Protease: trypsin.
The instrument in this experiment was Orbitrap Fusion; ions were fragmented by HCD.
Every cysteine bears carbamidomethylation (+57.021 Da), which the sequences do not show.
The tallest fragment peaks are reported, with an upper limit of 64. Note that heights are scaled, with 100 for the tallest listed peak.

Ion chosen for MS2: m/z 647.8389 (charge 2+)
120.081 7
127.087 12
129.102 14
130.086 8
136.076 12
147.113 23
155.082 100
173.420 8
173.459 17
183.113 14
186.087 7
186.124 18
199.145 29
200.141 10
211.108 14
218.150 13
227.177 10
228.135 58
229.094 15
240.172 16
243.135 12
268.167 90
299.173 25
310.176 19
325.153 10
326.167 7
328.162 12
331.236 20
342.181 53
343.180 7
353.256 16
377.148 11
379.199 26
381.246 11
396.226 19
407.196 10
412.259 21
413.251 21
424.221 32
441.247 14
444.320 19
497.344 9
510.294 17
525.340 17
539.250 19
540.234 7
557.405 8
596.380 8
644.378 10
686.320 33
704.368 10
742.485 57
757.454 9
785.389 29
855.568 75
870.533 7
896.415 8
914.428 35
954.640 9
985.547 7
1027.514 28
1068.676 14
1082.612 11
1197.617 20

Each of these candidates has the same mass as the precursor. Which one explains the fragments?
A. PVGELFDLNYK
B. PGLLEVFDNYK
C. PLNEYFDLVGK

Candidate B. Matched b and y ions per candidate: 4 for A, 13 for B and 2 for C.

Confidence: confident, 99%
Fragment matches:
y1	147.113
y2	310.176
y3	424.221
y4	539.250
y5	686.320
y6	785.389
y7	914.428
y8	1027.514
y10	1197.617
b2	155.082
b3	268.167
b4	381.246
b5	510.294
y1-H2O	129.102
y1-NH3	130.086
y3-NH3	407.196
y7-H2O	896.415
a2	127.087
a3	240.172
a4	353.256
internal LL	227.177
internal LE	243.135
internal FDN	377.148
immonium F	120.081
immonium Y	136.076